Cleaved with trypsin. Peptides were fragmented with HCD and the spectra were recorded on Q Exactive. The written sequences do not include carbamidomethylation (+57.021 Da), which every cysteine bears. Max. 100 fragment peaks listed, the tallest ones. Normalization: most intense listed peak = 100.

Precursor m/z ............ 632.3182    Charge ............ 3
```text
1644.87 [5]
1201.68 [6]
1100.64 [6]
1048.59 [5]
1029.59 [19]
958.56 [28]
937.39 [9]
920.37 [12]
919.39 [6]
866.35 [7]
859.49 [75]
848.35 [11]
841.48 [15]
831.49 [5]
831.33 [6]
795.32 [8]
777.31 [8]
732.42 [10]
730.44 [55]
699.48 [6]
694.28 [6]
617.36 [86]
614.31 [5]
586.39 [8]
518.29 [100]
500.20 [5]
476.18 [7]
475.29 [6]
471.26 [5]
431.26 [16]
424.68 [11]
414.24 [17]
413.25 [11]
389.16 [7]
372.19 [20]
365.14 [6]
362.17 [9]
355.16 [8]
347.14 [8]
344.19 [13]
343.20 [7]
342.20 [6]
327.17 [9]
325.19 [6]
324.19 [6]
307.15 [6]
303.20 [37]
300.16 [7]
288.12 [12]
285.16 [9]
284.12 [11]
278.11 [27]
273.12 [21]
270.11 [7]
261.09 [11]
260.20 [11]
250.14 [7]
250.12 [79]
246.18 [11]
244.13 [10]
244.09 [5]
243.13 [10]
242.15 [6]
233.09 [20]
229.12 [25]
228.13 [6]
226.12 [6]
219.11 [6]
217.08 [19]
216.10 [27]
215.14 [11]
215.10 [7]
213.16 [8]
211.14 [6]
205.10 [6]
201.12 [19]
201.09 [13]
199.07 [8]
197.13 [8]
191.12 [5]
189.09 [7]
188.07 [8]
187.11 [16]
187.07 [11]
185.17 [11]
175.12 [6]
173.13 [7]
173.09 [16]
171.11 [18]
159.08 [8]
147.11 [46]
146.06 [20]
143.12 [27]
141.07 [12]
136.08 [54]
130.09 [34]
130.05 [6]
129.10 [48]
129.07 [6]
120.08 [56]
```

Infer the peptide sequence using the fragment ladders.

The 3+ precursor at m/z 632.3182 corresponds to a neutral mass of 1893.933 Da.

y-ion ladder, read starting at the C-terminus, from H2O plus a proton (19.018):
y1 147.11: +128.09 = K
y2 246.18: +99.07 = V
y3 303.20: +57.02 = G
y4 431.26: +128.06 = Q
y5 518.29: +87.03 = S
y6 617.36: +99.07 = V
y7 730.44: +113.08 = L/I
y8 859.49: +129.05 = E
y9 958.56: +99.07 = V
y10 1029.59: +71.03 = A
y11 1100.64: +71.05 = A
y12 1201.68: +101.04 = T
Subtract the last y ion from the whole peptide (MH+): 693.26 = a gap of unknown composition

b ladder from the N-terminus, baseline proton = 1.007:
b2 278.11: +277.10 = a gap that fits N + Y (order open)
b3 365.14: +87.03 = S
b 694.28: +329.14 = a gap of unknown composition
b 795.32: +101.04 = T
b 866.35: +71.03 = A
b 937.39: +71.04 = A

These singly charged ions give only part of the sequence: (277.10 Da)S(329.14 Da)TAAVELVSQGVK. Mass does not tell L from I, so L stands for either.

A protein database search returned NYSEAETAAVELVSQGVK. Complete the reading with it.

Gap 277.10 -> NY (277.106)
Gap 329.14 -> EAE (329.122)
Its calculated mass is 1893.932 Da, and the precursor gives 1893.933.

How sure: high
Fragment matches:
y1 147.11
y2 246.18
y3 303.20
y4 431.26
y5 518.29
y6 617.36
y7 730.44
y8 859.49
y9 958.56
y10 1029.59
y11 1100.64
y12 1201.68
b2 278.11
b3 365.14
b6 694.28
b7 795.32
b8 866.35
b9 937.39
y1-H2O 129.10
y1-NH3 130.09
y4-NH3 414.24
y8-H2O 841.48
b2-NH3 261.09
b3-H2O 347.14
b4-H2O 476.18
b7-H2O 777.31
b8-H2O 848.35
b9-H2O 919.39
b9-NH3 920.37
a2 250.12
AV-CO internal 143.12
AV internal 171.11
TA internal 173.09
LV-CO internal 185.17
VS internal 187.11
SE-CO internal 189.09
SE-H2O internal 199.07
EA internal 201.09
VE-CO internal 201.12
LV internal 213.16
EL-CO internal 215.14
SQ internal 216.10
SE internal 217.08
TAA-H2O internal 226.12
VE internal 229.12
AAV internal 242.15
EL internal 243.13
TAA internal 244.13
SEA-H2O internal 270.11
SQG internal 273.12
QGV internal 285.16
SEA internal 288.12
AVE internal 300.16
VEL-H2O internal 324.19
VEL internal 342.20
VSQG internal 372.19
Imm-Y 136.08